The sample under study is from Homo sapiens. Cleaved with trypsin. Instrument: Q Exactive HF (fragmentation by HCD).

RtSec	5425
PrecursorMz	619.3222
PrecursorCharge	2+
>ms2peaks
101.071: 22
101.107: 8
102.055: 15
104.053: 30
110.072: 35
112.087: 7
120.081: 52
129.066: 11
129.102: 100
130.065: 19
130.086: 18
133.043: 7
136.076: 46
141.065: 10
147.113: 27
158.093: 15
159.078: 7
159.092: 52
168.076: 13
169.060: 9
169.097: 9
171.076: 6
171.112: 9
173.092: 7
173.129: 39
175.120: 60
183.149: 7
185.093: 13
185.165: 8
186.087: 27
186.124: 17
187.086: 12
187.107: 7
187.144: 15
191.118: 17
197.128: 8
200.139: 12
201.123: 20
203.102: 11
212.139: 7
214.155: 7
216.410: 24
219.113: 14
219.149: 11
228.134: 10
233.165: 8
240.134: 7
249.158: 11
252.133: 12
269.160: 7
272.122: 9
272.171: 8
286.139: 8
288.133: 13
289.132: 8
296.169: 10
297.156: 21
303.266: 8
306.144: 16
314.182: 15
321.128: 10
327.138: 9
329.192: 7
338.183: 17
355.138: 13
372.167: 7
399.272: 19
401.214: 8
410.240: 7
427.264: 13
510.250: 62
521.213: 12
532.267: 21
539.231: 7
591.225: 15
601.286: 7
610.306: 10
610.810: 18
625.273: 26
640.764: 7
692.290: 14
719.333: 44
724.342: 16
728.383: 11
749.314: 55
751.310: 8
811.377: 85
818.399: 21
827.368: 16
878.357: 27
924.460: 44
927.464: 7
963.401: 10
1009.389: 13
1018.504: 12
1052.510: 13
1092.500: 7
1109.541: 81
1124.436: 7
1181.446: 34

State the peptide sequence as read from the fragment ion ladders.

Precursor at m/z 619.3222 and 2+, hence neutral mass 1236.630 Da.

The y series is read from the C-terminus and starts from water plus a proton (19.018):
y1 175.120: +156.102 = R
y? 510.250: +335.130 = a stretch that the mass alone does not identify
y? 625.273: +115.023 = D
y? 724.342: +99.069 = V
y? 811.377: +87.035 = S
y? 924.460: +113.083 = L/I
y? 1052.510: +128.050 = Q
y? 1109.541: +57.031 = G
From the end of the y ladder to the whole peptide (MH+): 128.10 = K

Stepping through the b ions from the N-terminus, beginning from a proton (1.007):
b2 186.124: +185.117 = possibly G + K (order not shown)
b3 314.182: +128.058 = Q
b4 427.264: +113.082 = L/I
b? 728.383: +301.119 = possibly D + W (order not shown)

Combined: KGQLSVD[gap 335.130]R. These steps give only the mass of each gap. Any L could be I.

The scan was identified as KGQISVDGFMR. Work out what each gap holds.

GFM weighs 335.130, for the gap of 335.130.
Whole peptide: calculated 1236.628 Da, measured 1236.630.

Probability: 0.99
What each peak is:
| m/z | ion |
|---|---|
| 101.071 | imm. Q |
| 101.107 | a1 |
| 104.053 | imm. M |
| 112.087 | imm. R-NH3 |
| 120.081 | imm. F |
| 158.093 | y1-NH3 |
| 169.097 | b2-NH3 |
| 175.120 | y1 |
| 186.124 | b2 |
| 272.122 | int(VDG) |
| 289.132 | y2-NH3 |
| 296.169 | b3-H2O |
| 297.156 | b3-NH3 |
| 314.182 | b3 |
| 399.272 | a4 |
| 410.240 | b4-NH3 |
| 427.264 | b4 |
| 510.250 | y4 |
| 532.267 | b10 2+ |
| 610.306 | parent-H2O 2+ |
| 610.810 | parent-NH3 2+ |
| 625.273 | y5 |
| 724.342 | y6 |
| 728.383 | b7 |
| 811.377 | y7 |
| 924.460 | y8 |
| 1052.510 | y9 |
| 1092.500 | y10-NH3 |
| 1109.541 | y10 |
Further peaks fit a co-eluting peptide: QGWTTVGDMEGC(cam)GHYR (3+, m/z 618.60): b2 186.087, y2 338.183, b3 372.167, y5 692.290, y6 749.314, y7 878.357, y10 1181.446